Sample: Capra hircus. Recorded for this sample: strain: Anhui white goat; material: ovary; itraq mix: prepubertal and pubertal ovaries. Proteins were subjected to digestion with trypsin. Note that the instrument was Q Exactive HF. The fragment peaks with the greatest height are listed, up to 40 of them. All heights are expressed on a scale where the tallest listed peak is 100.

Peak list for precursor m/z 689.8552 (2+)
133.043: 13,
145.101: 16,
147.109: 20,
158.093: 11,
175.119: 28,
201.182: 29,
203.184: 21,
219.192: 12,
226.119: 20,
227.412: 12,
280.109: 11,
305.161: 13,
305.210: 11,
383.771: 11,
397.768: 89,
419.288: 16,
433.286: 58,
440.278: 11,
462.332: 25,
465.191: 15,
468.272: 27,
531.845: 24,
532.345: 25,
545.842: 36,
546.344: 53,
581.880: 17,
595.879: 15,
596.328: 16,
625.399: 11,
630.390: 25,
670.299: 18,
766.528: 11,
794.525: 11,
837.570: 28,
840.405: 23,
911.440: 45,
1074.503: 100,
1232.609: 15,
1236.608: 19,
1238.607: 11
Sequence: [iTRAQ8plex]-YAGLSTC[Carbamidomethyl]FR (confidence 99%)
Modifications: an iTRAQ 8-plex tag on the N-terminus and carbamidomethylation on C7 | Chemical formula: C54[13C]7H95N16[15N]O17S | Calculated monoisotopic mass: 1377.7018 Da | Explained intensity: 23% | Backbone bonds with an ion: 5 of 8 | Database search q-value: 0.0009 | Observed mass: 1377.696 Da
Fragment assignments:
C(cam) immonium 133.04
y1-NH3 158.09
y1 175.12
y2-NH3 305.16
a1 440.28
y3-NH3 465.19
b1 468.27
b3 596.33
y5 670.30
y7 840.41
y8 911.44